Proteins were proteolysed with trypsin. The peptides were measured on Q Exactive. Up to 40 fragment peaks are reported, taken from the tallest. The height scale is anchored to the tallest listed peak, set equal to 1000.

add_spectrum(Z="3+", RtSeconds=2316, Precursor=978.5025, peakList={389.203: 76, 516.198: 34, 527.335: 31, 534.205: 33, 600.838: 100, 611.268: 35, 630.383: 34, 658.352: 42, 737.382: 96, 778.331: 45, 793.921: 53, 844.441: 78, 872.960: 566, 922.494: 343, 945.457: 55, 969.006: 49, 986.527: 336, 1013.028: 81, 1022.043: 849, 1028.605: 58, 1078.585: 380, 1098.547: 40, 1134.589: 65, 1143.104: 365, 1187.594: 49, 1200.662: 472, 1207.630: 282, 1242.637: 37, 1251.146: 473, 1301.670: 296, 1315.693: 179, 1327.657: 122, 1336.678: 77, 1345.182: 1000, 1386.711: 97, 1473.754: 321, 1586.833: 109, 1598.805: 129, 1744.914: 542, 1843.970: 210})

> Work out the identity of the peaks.
- internal ISTS, 389.203
- y11^2, 600.838
- y6, 630.383
- y12^2, 658.352
- y14^2, 737.382
- b7, 778.331
- y15^2, 793.921
- y16^2, 844.441
- y17^2, 872.960
- y18^2, 922.494
- y19^2, 986.527
- y20-H2O^2, 1013.028
- y20^2, 1022.043
- y9, 1028.605
- y21^2, 1078.585
- y22-NH3^2, 1134.589
- y22^2, 1143.104
- y11, 1200.662
- y23^2, 1207.630
- y24-NH3^2, 1242.637
- y24^2, 1251.146
- y25^2, 1301.670
- y12, 1315.693
- y26-NH3^2, 1336.678
- y26^2, 1345.182
- y13, 1386.711
- y14, 1473.754
- y15, 1586.833
- y17, 1744.914
- y18, 1843.970

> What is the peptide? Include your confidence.
MISTSEEIAQVGTISAN[Deamidated]GDREIGELIAK (prob. 99%)

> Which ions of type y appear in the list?
y6, y9, y11, y12, y13, y14, y15, y16, y17, y18, y19, y20, y21, y22, y23, y24, y25 and y26.

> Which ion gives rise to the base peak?
The ion at m/z 1345.182 is y26^2, corresponding to the last 26 residues (STSEEIAQVGTISANGDREIGELIAK), charge 2+.

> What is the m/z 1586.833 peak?
At m/z 1586.833: y15, corresponding to the last 15 residues (ISANGDREIGELIAK), charge 1+.